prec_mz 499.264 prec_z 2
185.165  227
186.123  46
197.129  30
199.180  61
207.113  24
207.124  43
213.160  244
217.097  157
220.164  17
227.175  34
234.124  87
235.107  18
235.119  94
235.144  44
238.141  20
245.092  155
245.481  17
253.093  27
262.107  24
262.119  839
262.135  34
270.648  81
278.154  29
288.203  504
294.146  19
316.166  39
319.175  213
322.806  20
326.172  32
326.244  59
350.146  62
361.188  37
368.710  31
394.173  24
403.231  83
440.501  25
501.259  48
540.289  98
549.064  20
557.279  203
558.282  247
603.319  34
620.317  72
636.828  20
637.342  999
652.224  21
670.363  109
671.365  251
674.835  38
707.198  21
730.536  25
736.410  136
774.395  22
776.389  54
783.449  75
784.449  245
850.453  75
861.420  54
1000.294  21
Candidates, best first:
* FNVPHDLR (confidence 99%)
Formula: C45H68N14O12 | Matched intensity: 58% | Bonds covered: 6 of 7 | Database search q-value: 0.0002 | Peptide ends: one end was not made by the enzyme | Order not shown by the fragments: L7-R8
Fragment matches: 197.129 [internal-VP], 207.124 [internal-PH-CO], 234.124 [a2], 235.119 [internal-PH], 245.092 [b2-NH3], 253.093 [internal-HD], 262.119 [b2], 262.135 [y4-NH3++], 270.648 [y4++], 288.203 [y2], 319.175 [y5++], 350.146 [internal-PHD], 361.188 [b3], 368.710 [y6++], 403.231 [y3], 540.289 [y4], 620.317 [y5-NH3], 637.342 [y5], 736.410 [y6], 850.453 [y7]

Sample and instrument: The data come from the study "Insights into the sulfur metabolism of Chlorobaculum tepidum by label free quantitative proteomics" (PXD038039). The sample was sourced from Chlorobaculum tepidum TLS. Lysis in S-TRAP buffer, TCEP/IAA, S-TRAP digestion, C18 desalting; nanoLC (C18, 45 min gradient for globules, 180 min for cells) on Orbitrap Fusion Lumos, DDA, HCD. Experimental condition: material: whole cell lysate; time: 40 hours post incubation. The peptides result from digestion with trypsin. Fragmentation type: HCD.